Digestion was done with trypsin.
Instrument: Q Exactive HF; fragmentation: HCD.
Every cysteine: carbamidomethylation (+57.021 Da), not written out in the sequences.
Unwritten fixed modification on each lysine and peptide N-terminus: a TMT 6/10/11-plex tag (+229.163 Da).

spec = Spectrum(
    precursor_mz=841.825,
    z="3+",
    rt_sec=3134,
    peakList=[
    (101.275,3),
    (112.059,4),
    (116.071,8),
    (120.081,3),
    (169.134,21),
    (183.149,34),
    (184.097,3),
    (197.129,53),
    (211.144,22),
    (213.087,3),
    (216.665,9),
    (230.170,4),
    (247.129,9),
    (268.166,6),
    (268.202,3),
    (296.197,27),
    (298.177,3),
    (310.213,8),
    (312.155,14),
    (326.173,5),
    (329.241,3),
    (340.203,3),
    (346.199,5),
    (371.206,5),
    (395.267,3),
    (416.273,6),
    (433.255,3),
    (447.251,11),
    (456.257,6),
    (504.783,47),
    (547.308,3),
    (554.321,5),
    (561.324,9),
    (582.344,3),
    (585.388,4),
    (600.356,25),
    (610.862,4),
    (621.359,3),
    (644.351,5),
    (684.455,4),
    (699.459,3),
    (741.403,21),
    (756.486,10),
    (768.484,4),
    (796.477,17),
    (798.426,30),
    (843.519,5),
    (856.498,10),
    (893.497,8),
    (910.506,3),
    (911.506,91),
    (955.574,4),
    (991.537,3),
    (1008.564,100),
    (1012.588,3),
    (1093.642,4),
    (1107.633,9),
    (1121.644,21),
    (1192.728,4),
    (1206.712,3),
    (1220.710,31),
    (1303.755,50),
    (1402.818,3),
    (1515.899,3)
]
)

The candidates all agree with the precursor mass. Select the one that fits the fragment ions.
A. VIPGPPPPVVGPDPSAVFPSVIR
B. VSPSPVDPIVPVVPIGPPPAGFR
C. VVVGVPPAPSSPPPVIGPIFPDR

B fits best. b and y ion matches: 1 for A, 21 for B and 1 for C.

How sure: almost certain, 99%
What each peak is:
120.081,immonium F
169.134,int(PV-CO)
183.149,int(PI-CO)
197.129,int(PV)
211.144,int(PI)
213.087,int(DP)
230.170,cleaved tag
268.166,int(PIG)
296.197,int(VPV)
310.213,int(PIV)
312.155,int(PVD)
326.173,int(DPI)
329.241,b1
371.206,y7 2+
395.267,int(VPVV)
416.273,b2
456.257,y9 2+
504.783,y10 2+
547.308,y5
554.321,y11 2+
582.344,b4-H2O
600.356,b4
621.359,int(PVDPIV)
644.351,y6
741.403,y7
768.484,a6
796.477,b6
798.426,y8
893.497,b7-H2O
911.506,b7
991.537,y10-NH3
1008.564,b8
1093.642,a9
1107.633,y11
1121.644,b9
1206.712,y12
1220.710,b10
1303.755,y13
1402.818,y14
1515.899,b13